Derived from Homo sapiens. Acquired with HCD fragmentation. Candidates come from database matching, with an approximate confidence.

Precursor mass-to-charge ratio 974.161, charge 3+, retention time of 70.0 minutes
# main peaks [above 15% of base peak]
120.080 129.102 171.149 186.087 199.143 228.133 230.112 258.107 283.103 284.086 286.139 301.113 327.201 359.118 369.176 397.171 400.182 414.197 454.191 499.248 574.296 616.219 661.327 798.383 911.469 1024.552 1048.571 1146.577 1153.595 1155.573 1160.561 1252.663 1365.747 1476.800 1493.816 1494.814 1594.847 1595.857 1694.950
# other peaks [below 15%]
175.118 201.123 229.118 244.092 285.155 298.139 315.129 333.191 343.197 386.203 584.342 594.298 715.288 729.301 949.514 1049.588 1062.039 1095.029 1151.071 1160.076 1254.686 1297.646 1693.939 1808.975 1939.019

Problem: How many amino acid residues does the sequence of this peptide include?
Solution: Residue count: 27.

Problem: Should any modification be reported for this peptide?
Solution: Negative.

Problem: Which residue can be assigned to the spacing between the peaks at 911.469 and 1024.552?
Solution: The distance between the peaks is 113.083, which fits the residue mass of leucine or isoleucine (L/I), 113.084.

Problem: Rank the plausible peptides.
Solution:
- VVQGDIGEANEDVTQIVEILHSGPSKW (99%)

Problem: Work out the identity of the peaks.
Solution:
171.149,a2
186.087,internal-QG
199.143,b2
201.123,internal-VT
228.133,internal-VQ
229.118,internal-DI
230.112,internal-TQ
244.092,internal-NE
258.107,internal-GEA
285.155,internal-VQG
286.139,internal-GDI
301.113,internal-QGD
315.129,internal-EAN
327.201,b3
333.191,y2
343.197,internal-TQI
359.118,internal-NED
400.182,internal-VQGD
414.197,internal-QGDI
499.248,b5
574.296,y5
661.327,y6
798.383,y7
911.469,y8
1024.552,y9
1062.039,y19++
1153.595,y10
1252.663,y11
1297.646,y24++
1365.747,y12
1493.816,y13
1494.814,y13 isotope
1594.847,y14
1595.857,y14 isotope

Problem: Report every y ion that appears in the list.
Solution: y2, y5, y6, y7, y8, y9, y10, y11, y12, y13, y14, y19 and y24.

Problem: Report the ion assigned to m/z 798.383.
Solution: What appears at m/z 798.383 is y7, namely the last 7 residues (HSGPSKW), charge 1+.

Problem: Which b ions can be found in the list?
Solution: b2, b3 and b5.

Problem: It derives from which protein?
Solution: ATP-dependent RNA helicase DDX42 (DDX42, Q86XP3), residues 459 to 485.